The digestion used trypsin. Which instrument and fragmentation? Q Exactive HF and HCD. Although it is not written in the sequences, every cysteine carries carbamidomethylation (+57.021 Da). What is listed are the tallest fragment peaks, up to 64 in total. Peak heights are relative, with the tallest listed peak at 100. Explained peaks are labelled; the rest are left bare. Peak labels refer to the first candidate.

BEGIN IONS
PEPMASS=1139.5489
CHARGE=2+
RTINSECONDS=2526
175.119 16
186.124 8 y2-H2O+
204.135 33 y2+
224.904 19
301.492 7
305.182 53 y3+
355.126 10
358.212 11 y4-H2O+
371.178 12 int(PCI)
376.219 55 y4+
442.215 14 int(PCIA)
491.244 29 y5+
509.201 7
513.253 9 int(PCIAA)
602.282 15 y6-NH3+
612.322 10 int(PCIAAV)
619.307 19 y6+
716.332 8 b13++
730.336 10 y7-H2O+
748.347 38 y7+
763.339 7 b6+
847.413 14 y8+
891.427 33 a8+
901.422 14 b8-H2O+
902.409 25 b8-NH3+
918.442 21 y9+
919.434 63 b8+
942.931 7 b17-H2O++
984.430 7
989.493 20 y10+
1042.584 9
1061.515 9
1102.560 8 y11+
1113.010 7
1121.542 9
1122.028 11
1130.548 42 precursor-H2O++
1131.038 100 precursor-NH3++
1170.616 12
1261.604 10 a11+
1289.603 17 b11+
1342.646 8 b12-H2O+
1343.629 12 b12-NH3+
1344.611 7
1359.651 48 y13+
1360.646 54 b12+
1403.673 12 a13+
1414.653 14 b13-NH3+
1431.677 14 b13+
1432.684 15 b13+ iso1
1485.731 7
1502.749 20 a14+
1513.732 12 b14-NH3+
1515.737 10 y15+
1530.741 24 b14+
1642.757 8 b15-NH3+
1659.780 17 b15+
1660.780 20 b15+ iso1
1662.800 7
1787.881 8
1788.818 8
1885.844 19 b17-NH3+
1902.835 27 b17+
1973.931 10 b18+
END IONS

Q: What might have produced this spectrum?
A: QYEEGRGVPCIAAVEQDATGK [0.99]

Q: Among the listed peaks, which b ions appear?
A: b6, b8, b11, b12, b13, b14, b15, b17 and b18.

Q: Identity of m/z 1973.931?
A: The peak at m/z 1973.931 is assigned to b18+, which represents the first 18 residues (QYEEGRGVPCIAAVEQDA), charge 1+.